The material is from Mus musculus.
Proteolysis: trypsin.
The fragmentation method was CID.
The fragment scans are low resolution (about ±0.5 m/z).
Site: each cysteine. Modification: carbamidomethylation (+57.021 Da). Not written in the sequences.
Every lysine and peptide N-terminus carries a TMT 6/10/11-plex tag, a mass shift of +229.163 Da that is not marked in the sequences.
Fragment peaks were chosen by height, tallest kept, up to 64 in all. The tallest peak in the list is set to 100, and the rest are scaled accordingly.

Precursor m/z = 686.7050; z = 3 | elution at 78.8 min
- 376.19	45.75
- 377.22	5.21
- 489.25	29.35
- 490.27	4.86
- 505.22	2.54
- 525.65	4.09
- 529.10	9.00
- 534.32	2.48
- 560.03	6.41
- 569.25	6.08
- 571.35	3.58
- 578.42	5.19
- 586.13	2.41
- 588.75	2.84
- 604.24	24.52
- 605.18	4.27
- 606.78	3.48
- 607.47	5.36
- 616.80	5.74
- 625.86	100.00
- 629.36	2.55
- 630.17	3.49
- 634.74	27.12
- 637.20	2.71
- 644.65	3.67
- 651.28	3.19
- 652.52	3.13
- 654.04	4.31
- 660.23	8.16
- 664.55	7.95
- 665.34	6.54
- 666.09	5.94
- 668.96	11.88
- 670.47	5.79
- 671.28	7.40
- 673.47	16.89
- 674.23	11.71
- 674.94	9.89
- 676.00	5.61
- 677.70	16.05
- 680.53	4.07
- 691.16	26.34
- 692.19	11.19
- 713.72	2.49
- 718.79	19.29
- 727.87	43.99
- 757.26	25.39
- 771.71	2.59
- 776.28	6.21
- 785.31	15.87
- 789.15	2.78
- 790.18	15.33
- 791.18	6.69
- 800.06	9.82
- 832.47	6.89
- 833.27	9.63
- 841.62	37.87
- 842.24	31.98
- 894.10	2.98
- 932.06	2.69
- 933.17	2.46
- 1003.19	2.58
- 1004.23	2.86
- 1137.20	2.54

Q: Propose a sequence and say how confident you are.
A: DAIYSDSSSLVSDLK
Reliability: 0.99

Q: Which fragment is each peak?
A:
  376.19 y1
  489.25 y2
  604.24 y3
  691.16 y4
  790.18 y5
  529.10 b3
  634.74 b10^2+
  727.87 b12^2+
  785.31 b13^2+
  841.62 b14^2+
  625.86 b10-18^2+
  718.79 b12-18^2+
  377.22 y1 M+1
  490.27 y2 M+1
  605.18 y3 M+1
  791.18 y5 M+1